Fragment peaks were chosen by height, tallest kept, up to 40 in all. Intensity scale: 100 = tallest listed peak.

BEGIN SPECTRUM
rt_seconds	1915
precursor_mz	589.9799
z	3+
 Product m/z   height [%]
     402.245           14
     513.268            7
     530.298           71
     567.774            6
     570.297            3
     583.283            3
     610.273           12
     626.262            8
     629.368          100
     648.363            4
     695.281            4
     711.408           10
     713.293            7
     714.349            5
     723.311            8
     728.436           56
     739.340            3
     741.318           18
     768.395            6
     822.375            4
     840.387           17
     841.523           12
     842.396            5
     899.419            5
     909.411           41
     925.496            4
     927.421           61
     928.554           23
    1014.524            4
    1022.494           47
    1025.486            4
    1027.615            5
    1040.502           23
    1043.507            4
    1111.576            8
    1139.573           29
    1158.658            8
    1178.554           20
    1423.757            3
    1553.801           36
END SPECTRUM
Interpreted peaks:
ion	m/z
y3	402.245
y4	530.298
y5	629.368
y6	728.436
y7	841.523
y8	928.554
y9	1027.615
y10	1158.658
y11++	648.363
y13	1553.801
b5	610.273
b6	741.318
b7	840.387
b8	927.421
b9	1040.502
b10	1139.573
b10++	570.297
y4-NH3	513.268
y6-NH3	711.408
y13-H2O++	768.395
b6-H2O	723.311
b7-H2O	822.375
b8-H2O	909.411
b9-H2O	1022.494
a8	899.419
a10	1111.576
Peptide candidates:
1. TLEEHMVSIVVQQVR [99%]
Explained intensity: 89% | Cleavages seen: 10 of 14 | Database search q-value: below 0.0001 | Protein match: Uncharacterized protein (PDIGIT_LOCUS7175, A0A9W4UFV2) | Organism: Periconia digitata | Neutral mass: 1766.918 Da | Residues whose order the peaks leave open: T1-L2, Q13-R15

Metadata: organism=Periconia digitata. Experimental condition: strain: Y3 (CNCM I-4278); material: mycelium. Protein cleavage by trypsin. Note that the instrument was timsTOF Pro.